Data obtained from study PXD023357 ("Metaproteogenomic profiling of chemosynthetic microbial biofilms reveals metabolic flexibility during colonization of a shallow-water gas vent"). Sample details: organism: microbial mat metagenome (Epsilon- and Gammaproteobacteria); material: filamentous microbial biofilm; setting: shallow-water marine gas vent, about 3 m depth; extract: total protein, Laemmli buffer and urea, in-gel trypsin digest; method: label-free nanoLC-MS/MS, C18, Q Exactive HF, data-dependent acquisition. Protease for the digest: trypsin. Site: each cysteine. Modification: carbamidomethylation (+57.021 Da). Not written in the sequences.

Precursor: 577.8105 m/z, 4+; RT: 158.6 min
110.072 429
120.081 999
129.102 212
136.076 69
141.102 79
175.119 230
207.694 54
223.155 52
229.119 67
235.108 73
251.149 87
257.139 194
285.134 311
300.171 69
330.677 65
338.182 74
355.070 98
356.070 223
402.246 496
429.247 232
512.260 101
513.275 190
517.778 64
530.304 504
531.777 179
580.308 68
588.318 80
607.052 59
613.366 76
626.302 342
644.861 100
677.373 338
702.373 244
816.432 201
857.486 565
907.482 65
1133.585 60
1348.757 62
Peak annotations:
110.07 imm. H
120.08 imm. F
175.12 y1
223.16 int. HI-CO
229.12 int. LD
251.15 int. HI
257.14 a2
285.13 b2
330.68 y5-NH3++
338.18 int. VTH
402.25 y3
512.26 b4
513.28 y4-NH3
530.30 y4
531.78 b9++
588.32 b10++
626.30 b5
644.86 b11++
677.37 y5
702.37 b12++
816.43 b14++
907.48 b8-H2O
1133.59 y9
Call: HFINNVVTHILDLDFQNIR
Chance of being right: 50%
Other possibilities: HFLNNVVTHILDLDFQNIR 50%